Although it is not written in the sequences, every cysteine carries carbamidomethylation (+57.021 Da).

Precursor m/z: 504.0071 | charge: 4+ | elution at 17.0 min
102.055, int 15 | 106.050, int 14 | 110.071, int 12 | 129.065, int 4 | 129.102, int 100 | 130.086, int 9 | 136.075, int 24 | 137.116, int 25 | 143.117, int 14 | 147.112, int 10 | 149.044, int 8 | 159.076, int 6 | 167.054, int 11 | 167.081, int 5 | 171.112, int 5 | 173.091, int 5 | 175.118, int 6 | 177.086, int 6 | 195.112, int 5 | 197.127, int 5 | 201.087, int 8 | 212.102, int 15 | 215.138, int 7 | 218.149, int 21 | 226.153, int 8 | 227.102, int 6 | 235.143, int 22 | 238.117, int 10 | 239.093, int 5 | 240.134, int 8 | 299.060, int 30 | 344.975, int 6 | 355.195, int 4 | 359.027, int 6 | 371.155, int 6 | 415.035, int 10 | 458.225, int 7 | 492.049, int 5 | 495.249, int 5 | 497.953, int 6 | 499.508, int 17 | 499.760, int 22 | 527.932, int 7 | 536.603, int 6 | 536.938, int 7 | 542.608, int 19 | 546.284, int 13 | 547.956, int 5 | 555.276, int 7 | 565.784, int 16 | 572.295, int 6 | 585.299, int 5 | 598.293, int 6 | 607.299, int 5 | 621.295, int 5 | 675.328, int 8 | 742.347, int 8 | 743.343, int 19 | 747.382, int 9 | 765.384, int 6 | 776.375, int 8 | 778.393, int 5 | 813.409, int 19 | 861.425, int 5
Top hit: KEEAPKAEPEKTEGAAEAK
Est. probability: 90%
Close rivals: -
Chemical formula: C85H141N23O33 | Monoisotopic mass: 2012.0062 Da | Mass error: -3.4 ppm | Intensity explained: 39% | Backbone bonds with an ion: 8 of 18 | Protein match: Brain acid soluble protein 1 (BASP1, P80723) | Residues: 79-97 | Protein's organism: Homo sapiens | Measured neutral mass: 2011.999 Da | Stretches of unproven order: K1-A4, K6-E8, P9-K11, G14-E17
Annotated peaks: 129.102 -> y1-18 | 499.760 -> precursor-18(4+) isotope | 218.149 -> y2 | 499.508 -> precursor-18(4+) | 565.784 -> y11(2+) | 102.055 -> immonium E | 546.284 -> y6 | 147.112 -> y1 | 130.086 -> y1-17 | 776.375 -> y8 | 240.134 -> b2-18 | 675.328 -> y7 | 555.276 -> b5 | 458.225 -> b4 | 621.295 -> y12-18(2+) | 778.393 -> y15(2+) | 355.195 -> internal PEK

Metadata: This sample is of Homo sapiens origin. Recorded for this sample: material: cell lysate; method: SILAC, Q Exactive; silac pair: MCF-10A vs MCF-7. The method of fragmentation was HCD.